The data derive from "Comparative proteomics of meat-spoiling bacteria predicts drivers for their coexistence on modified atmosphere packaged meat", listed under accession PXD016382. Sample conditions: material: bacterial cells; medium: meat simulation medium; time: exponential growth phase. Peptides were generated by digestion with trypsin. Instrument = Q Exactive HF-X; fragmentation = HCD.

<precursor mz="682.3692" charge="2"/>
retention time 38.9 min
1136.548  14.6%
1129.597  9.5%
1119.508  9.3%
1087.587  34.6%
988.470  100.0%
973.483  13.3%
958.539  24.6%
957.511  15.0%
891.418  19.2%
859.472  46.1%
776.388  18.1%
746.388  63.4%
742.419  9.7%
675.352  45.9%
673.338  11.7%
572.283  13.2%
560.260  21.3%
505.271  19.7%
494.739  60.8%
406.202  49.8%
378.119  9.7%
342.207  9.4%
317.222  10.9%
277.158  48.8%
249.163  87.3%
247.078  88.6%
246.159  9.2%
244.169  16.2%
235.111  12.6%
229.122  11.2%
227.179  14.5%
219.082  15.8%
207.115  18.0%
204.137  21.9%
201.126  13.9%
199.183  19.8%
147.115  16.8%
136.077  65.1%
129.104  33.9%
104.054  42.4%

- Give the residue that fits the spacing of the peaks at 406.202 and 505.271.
  The observed gap, 99.069, agrees with the residue mass of valine (V), 99.068.

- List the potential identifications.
  1) YIEVIAGQNQTK - 0.90

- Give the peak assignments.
  129.104 y1-H2O+, 136.077 imm Y, 147.115 y1+, 201.126 EV-CO internal, 229.122 EV internal, 249.163 a2+, 277.158 b2+, 342.207 IEV internal, 406.202 b3+, 505.271 b4+, 675.352 y6+, 746.388 y7+, 859.472 y8+, 958.539 y9+, 1087.587 y10+
Probable second peptide in the scan: MDMPDSDENLAK, charge 2, m/z 683.30; its peaks: 247.078 b2+, 378.119 b3+, 776.388 y7+, 891.418 y8+, 988.470 y9+, 1119.508 y10+